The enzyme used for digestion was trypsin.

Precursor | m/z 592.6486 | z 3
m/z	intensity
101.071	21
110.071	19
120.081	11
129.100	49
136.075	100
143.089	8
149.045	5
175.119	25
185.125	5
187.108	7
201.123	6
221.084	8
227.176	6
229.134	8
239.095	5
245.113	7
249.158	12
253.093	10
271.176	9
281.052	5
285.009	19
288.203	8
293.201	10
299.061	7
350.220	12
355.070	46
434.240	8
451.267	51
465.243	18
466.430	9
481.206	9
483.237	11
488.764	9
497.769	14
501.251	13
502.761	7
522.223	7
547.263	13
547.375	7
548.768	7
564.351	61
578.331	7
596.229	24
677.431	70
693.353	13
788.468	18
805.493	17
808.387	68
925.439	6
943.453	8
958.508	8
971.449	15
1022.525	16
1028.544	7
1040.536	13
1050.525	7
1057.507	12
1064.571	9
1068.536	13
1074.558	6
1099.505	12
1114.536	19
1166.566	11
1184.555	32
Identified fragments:
175.119: y(1) +R
288.203: y(2) +I
451.267: y(3) +Y
564.351: y(4) +I
677.431: y(5) +L
805.493: y(6) +Q
350.220: b(3) +IVH
465.243: b(4) +D
578.331: b(5) +L
693.353: b(6) +D
808.387: b(7) +D
971.449: b(8) +Y
1099.505: b(9) +Q
271.176: y(2)-NH3
434.240: y(3)-NH3
788.468: y(6)-NH3
943.453: a(8)
227.176: internal LI
253.093: internal HD
481.206: internal HDLD
101.071: imm. Q
110.071: imm. H
136.075: imm. Y
Peptide call: IVHDLDDYQLIYIR [firm]
PTMs: none
Formula: C82H126N20O24
Precursor error: -0.8 ppm
Cleavages seen: 11 of 13